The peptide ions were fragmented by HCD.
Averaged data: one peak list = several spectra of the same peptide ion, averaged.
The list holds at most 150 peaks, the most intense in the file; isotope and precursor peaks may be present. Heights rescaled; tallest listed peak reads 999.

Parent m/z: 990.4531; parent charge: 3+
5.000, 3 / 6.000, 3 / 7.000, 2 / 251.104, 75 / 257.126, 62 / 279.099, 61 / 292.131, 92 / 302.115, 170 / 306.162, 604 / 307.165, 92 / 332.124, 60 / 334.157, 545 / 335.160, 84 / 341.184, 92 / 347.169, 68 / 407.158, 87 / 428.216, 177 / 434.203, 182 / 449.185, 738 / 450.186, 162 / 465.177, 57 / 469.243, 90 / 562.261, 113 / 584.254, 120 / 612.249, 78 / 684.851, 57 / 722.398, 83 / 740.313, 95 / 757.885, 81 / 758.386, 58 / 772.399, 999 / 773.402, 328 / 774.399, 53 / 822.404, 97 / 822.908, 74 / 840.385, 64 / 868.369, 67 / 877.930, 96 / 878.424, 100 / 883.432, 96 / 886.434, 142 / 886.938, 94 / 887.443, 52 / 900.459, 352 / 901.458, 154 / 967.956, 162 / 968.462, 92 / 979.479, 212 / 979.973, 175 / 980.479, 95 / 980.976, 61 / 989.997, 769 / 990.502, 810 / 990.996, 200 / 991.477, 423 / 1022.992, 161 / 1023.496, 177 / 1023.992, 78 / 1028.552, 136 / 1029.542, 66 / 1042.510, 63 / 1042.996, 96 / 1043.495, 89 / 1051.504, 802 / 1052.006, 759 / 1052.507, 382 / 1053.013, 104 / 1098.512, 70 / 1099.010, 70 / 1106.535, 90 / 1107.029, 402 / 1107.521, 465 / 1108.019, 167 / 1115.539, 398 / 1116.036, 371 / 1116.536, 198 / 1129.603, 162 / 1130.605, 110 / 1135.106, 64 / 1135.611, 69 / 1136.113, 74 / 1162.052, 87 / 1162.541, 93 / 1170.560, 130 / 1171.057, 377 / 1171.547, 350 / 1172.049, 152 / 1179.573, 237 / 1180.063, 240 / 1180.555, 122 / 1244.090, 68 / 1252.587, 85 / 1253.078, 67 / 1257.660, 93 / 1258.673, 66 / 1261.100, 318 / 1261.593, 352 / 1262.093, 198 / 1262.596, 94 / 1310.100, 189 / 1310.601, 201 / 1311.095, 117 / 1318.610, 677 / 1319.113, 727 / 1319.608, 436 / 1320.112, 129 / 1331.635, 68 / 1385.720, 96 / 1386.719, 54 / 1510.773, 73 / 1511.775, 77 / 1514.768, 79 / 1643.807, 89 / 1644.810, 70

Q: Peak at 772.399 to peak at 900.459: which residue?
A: The separation is 128.060, consistent with glutamine (Q) at residue mass 128.059.

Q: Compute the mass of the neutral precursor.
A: 2968.337 Da; that is (m/z − 1.00728) times 3.

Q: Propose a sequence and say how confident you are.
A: FWDYQQGSWQEEQQTKQPLQSGDR
Probability: 99%

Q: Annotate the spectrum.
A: 347.169 [y3], 434.203 [y4], 562.261 [y5], 772.399 [y7], 900.459 [y8], 1028.552 [y9], 1129.603 [y10], 1257.660 [y11], 1385.720 [y12], 1514.768 [y13], 757.885 [y13 2+], 1643.807 [y14], 822.404 [y14 2+], 886.434 [y15 2+], 979.479 [y16 2+], 1022.992 [y17 2+], 1051.504 [y18 2+], 1115.539 [y19 2+], 1179.573 [y20 2+], 1261.100 [y21 2+], 1318.610 [y22 2+], 334.157 [b2], 449.185 [b3], 612.249 [b4], 740.313 [b5], 868.369 [b6], 883.432 [y8-NH3], 684.851 [y12-NH3 2+], 877.930 [y15-NH3 2+], 1042.996 [y18-NH3 2+], 1106.535 [y19-H2O 2+], 1107.029 [y19-NH3 2+], 1170.560 [y20-H2O 2+], 1171.057 [y20-NH3 2+], 1252.587 [y21-NH3 2+], 1310.100 [y22-NH3 2+], 306.162 [a2], 584.254 [a4], 840.385 [a6], 251.104 [internal DY-CO], 257.126 [internal QQ], 279.099 [internal DY], 292.131 [internal YQ], 302.115 [internal WD], 407.158 [internal DYQ], 465.177 [internal WDY], 307.165 [a2 isotope], 335.160 [b2 isotope], 450.186 [b3 isotope], 758.386 [y13 2+ isotope], 773.402 [y7 isotope], 774.399 [y7 2nd isotope], 822.908 [y14 2+ isotope], 878.424 [y15-NH3 2+ isotope], 886.938 [y15 2+ isotope], 887.443 [y15 2+ 2nd isotope], 901.458 [y8 isotope], 979.973 [y16 2+ isotope], 980.479 [y16 2+ 2nd isotope], 980.976 [y16 2+ 3rd isotope], 1023.496 [y17 2+ isotope], 1023.992 [y17 2+ 2nd isotope], 1029.542 [y9 isotope], 1043.495 [y18-NH3 2+ isotope], 1052.006 [y18 2+ isotope], 1052.507 [y18 2+ 2nd isotope], 1053.013 [y18 2+ 3rd isotope], 1107.521 [y19-NH3 2+ isotope], 1108.019 [y19-NH3 2+ 2nd isotope], 1116.036 [y19 2+ isotope], 1116.536 [y19 2+ 2nd isotope], 1130.605 [y10 isotope], 1171.547 [y20-NH3 2+ isotope], 1172.049 [y20-NH3 2+ 2nd isotope], 1180.063 [y20 2+ isotope], 1180.555 [y20 2+ 2nd isotope], 1253.078 [y21-NH3 2+ isotope], 1258.673 [y11 isotope], 1261.593 [y21 2+ isotope], 1262.093 [y21 2+ 2nd isotope], 1262.596 [y21 2+ 3rd isotope], 1310.601 [y22-NH3 2+ isotope], 1311.095 [y22-NH3 2+ 2nd isotope], 1319.113 [y22 2+ isotope], 1319.608 [y22 2+ 2nd isotope], 1320.112 [y22 2+ 3rd isotope], 1386.719 [y12 isotope], 1644.810 [y14 isotope]

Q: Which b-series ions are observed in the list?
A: b2, b3, b4, b5 and b6.